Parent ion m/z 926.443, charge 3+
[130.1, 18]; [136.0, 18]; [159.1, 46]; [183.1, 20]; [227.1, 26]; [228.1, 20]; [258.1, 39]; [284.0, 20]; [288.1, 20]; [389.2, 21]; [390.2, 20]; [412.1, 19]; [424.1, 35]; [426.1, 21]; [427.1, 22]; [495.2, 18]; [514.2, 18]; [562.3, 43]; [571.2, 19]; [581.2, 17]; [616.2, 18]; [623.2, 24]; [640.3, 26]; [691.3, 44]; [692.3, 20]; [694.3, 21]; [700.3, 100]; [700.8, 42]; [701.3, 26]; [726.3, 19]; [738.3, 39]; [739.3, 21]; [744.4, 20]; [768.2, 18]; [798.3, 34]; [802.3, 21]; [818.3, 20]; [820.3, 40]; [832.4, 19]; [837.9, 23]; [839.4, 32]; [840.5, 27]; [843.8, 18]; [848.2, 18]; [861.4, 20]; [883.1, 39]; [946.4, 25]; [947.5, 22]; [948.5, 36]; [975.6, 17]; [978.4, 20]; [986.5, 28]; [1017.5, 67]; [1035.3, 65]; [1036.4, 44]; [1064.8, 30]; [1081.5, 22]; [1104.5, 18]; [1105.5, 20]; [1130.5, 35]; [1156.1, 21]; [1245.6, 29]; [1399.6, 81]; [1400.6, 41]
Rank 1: INPDNVYFTGWAPGPLSQEEAATGSR - 0.90
Mods: none
Chemical formula: C123H181N33O41
Intensity explained: 43%
Cleavages seen: 8 of 25
Peak annotations:
136.0 → imm. Y
159.1 → imm. W
412.1 → a4
562.3 → y6
623.2 → y12++
691.3 → y7
692.3 → y7 isotope
700.3 → y14++
738.3 → b13++
798.3 → b7-H2O
802.3 → y8-H2O
820.3 → y8
946.4 → b8-NH3
948.5 → y9
1035.3 → y10
1036.4 → y10 isotope
1104.5 → b10-NH3
1245.6 → y12
1399.6 → y14
1400.6 → y14 isotope

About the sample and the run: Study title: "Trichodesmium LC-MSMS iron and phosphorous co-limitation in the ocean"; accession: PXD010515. The origin of the sample is Trichodesmium erythraeum IMS101. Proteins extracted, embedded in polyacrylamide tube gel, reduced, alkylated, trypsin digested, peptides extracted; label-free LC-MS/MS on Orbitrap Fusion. Sample details: strain: IMS101. For digestion, trypsin was used. The mass spectrometer was Orbitrap Fusion. Fragment masses are of low resolution, good to about 0.5 m/z.